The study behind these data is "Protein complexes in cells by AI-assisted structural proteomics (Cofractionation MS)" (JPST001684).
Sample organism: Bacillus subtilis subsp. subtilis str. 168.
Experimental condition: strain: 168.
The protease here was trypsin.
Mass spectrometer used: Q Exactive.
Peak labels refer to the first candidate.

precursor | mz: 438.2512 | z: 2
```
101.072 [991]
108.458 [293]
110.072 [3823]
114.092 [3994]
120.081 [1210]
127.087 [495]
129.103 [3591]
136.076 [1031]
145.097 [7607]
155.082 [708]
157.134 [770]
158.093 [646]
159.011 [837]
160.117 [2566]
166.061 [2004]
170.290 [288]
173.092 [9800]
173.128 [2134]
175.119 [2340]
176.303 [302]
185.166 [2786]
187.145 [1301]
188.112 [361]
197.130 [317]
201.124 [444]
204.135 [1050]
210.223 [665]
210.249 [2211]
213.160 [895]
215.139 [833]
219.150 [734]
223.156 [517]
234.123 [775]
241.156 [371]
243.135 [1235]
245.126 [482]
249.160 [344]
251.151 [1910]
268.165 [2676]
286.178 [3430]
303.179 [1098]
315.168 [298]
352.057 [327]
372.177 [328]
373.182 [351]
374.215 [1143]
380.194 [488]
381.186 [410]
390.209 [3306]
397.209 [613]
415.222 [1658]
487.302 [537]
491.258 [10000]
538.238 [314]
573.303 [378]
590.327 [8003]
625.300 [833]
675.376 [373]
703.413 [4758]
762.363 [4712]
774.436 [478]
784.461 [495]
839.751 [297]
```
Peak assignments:
175.119 → y1+
390.209 → y4+
491.258 → y5+
590.327 → y6+
703.413 → y7+
173.092 → b2+
286.178 → b3+
158.093 → y1-NH3+
245.126 → y2-NH3+
373.182 → y4-NH3+
573.303 → y6-NH3+
155.082 → b2-H2O+
268.165 → b3-H2O+
145.097 → a2+
173.128 → int VT-CO
185.166 → int IV-CO
201.124 → int VT
213.160 → int IV
ID: TAIVTGASR
Chance of being right: 99%
Not ruled out: none found
Elemental formula: C36H66N12O13; Theoretical neutral mass: 874.4872 Da; Mass error: +0.7 ppm; Explained intensity: 55%; Bond coverage: 5 of 8; Protein's organism: Bacillus subtilis; Observed mass: 874.488 Da